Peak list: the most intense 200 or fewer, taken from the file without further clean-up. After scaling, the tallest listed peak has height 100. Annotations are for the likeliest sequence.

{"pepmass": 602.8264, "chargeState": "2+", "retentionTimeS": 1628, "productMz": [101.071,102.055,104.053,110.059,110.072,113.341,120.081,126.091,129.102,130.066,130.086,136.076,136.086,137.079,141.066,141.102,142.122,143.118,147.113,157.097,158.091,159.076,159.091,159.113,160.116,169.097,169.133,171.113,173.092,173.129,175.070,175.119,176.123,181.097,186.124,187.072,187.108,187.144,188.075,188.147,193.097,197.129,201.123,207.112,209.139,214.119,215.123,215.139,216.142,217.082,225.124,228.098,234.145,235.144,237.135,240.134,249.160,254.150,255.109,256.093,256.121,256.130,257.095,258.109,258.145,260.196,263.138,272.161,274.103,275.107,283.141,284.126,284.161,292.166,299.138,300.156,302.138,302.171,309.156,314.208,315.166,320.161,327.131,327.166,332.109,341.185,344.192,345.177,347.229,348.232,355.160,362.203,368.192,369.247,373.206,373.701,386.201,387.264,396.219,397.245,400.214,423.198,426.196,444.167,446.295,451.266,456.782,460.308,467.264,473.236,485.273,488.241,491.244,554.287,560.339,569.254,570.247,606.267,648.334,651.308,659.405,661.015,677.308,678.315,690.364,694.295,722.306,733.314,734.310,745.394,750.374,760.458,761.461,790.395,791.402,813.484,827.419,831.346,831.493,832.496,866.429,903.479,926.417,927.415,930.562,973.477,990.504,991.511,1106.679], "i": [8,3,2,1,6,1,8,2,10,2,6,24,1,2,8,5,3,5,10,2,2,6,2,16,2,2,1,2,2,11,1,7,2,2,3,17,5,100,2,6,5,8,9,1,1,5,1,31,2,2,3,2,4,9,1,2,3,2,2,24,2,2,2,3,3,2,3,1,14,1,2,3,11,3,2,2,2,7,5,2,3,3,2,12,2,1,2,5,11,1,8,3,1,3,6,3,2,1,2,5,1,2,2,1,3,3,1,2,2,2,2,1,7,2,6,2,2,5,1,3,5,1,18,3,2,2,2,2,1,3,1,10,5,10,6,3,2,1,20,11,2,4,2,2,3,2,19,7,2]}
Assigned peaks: [(101.071, "Imm-Q"), (102.055, "Imm-E"), (129.102, "y1-H2O"), (130.086, "y1-NH3"), (147.113, "y1"), (187.144, "a2"), (188.147, "a2 M+1"), (197.129, "b2-H2O"), (215.139, "b2"), (216.142, "b2 M+1"), (234.145, "y2"), (284.161, "b3-H2O"), (300.156, "int IAD"), (302.171, "b3"), (314.208, "int ISL"), (344.192, "y3-H2O"), (345.177, "y3-NH3"), (362.203, "y3"), (397.245, "b4-H2O"), (473.236, "y4-H2O"), (491.244, "y4"), (606.267, "y5"), (677.308, "y6"), (678.315, "y6 M+1"), (790.395, "y7"), (791.402, "y7 M+1"), (903.479, "y8"), (973.477, "y9-NH3"), (990.504, "y9"), (991.511, "y9 M+1")]
Possible identities:
1. TISLIADEQSK, high
PTMs: none; Precursor mass error: +3.0 ppm; Intensity explained: 40%; Peptide ends: one end was not made by the enzyme; Residues the ladder does not order: T1-I2

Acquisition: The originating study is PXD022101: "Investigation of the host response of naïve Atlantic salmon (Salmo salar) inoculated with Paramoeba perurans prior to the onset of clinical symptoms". The sample derives from Salmo salar. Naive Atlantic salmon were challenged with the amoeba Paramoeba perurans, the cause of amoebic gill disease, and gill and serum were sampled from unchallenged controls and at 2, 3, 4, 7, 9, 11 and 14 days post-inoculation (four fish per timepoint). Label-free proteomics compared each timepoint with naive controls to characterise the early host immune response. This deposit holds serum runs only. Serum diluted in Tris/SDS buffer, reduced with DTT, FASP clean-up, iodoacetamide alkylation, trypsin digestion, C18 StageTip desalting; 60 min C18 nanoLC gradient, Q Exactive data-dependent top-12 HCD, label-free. Sample details: material: blood serum. The enzyme used for digestion was trypsin. Acquired on Q Exactive with HCD.